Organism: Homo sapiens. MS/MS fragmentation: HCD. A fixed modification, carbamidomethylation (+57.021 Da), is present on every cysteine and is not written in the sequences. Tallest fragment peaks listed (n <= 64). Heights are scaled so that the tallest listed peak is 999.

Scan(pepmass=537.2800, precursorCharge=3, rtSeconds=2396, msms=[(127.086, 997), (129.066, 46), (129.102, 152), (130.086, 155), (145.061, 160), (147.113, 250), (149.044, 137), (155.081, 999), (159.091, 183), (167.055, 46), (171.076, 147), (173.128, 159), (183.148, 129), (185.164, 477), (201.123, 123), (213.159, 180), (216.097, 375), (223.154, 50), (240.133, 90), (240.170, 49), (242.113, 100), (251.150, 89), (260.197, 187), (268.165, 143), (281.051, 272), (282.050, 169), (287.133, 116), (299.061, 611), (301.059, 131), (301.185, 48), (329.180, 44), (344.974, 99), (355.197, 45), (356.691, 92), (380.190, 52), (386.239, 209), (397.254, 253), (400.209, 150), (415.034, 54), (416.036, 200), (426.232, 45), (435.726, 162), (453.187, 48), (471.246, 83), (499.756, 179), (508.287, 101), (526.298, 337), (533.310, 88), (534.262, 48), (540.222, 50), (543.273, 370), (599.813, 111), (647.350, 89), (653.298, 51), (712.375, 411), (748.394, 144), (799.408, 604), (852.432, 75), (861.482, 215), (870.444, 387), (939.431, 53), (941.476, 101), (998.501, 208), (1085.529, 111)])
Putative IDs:
#1 Q[Deamidated]KGPLSGAASWEHIK: secure
PTMs: deamidation on Q1; Chemical formula: C72H112N20O22; Calculated monoisotopic mass: 1608.8260 Da; Matched intensity: 47%; Taxon: Homo sapiens
Marked peaks: 147.113 [y1]; 260.197 [y2]; 397.254 [y3]; 526.298 [y4]; 712.375 [y5]; 356.691 [y5++]; 799.408 [y6]; 400.209 [y6++]; 870.444 [y7]; 435.726 [y7++]; 941.476 [y8]; 471.246 [y8++]; 998.501 [y9]; 499.756 [y9++]; 1085.529 [y10]; 543.273 [y10++]; 599.813 [y11++]; 129.102 [y1-H2O]; 130.086 [y1-NH3]; 508.287 [y4-H2O]; 852.432 [y7-H2O]; 240.133 [b2-H2O]; 534.262 [b11-NH3++]; 216.097 [SGA internal]; 268.165 [GPL internal]; 287.133 [SGAA internal]; 329.180 [LSGA internal]; 355.197 [GPLS internal]; 380.190 [EHI internal]; 426.232 [PLSGA internal]; 453.187 [WEH internal]; 540.222 [SWEH internal]; 159.091 [immonium W]